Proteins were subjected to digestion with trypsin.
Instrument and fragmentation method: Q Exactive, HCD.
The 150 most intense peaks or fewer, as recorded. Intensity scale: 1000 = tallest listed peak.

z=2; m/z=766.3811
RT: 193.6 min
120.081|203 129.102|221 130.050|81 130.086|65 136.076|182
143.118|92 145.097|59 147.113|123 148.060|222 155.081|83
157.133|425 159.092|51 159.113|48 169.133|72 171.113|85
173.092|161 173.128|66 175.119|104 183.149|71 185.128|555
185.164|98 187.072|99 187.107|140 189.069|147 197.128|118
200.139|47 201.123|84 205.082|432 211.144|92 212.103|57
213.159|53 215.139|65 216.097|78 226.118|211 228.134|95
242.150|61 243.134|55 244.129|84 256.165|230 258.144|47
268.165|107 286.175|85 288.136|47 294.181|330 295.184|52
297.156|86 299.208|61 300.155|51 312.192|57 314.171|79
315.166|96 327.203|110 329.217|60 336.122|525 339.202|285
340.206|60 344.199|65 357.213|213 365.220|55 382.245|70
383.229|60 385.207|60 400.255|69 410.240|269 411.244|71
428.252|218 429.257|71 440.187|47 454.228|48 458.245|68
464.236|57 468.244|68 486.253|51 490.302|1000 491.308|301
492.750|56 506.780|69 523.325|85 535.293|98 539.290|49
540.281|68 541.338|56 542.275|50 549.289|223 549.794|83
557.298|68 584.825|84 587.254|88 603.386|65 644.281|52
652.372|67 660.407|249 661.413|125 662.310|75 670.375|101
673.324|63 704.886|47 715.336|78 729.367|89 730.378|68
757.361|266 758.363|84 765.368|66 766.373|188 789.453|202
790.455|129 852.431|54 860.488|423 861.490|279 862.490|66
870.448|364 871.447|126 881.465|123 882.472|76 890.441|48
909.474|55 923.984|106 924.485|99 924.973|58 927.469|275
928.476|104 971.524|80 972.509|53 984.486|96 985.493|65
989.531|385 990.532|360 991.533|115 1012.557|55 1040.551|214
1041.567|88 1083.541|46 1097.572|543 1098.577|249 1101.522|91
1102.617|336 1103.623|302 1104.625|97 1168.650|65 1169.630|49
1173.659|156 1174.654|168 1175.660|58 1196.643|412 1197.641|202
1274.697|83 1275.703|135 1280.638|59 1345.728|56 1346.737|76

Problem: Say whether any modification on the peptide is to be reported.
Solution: No modifications to list.

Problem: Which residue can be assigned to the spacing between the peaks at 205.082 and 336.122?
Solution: The difference is 131.040, which corresponds to methionine (M), residue mass 131.040.

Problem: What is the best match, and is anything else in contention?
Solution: SQSHFGLIGLGVMGE 0.99

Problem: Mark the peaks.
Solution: 120.081 (immonium F), 130.050 (y1-H2O+), 148.060 (y1+), 187.072 (y2-H2O+), 205.082 (y2+), 216.097 (b2+), 228.134 (int GLG), 288.136 (int GVM), 327.203 (int GLGV), 336.122 (y3+), 440.187 (b4+), 464.236 (b9++), 540.281 (b11-H2O++), 549.289 (b11++), 549.794 (b11++ M+1), 587.254 (b5+), 644.281 (b6+), 662.310 (y7+), 729.367 (a7+), 757.361 (b7+), 758.363 (b7+ M+1), 852.431 (b8-H2O+), 870.448 (b8+), 871.447 (b8+ M+1), 927.469 (b9+), 928.476 (b9+ M+1), 1012.557 (a10+), 1040.551 (b10+), 1097.572 (b11+), 1098.577 (b11+ M+1), 1168.650 (a12+), 1196.643 (b12+), 1197.641 (b12+ M+1)

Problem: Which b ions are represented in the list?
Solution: b2, b4, b5, b6, b7, b8, b9, b10, b11 and b12.

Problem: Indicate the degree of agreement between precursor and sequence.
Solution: The calculated value is m/z 766.3823, and the resulting error is -1.6 ppm.

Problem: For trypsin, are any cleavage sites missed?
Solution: There are none.

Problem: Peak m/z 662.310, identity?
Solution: m/z 662.310 is assigned as y7+, that is, the last 7 residues (GLGVMGE), charge 1+.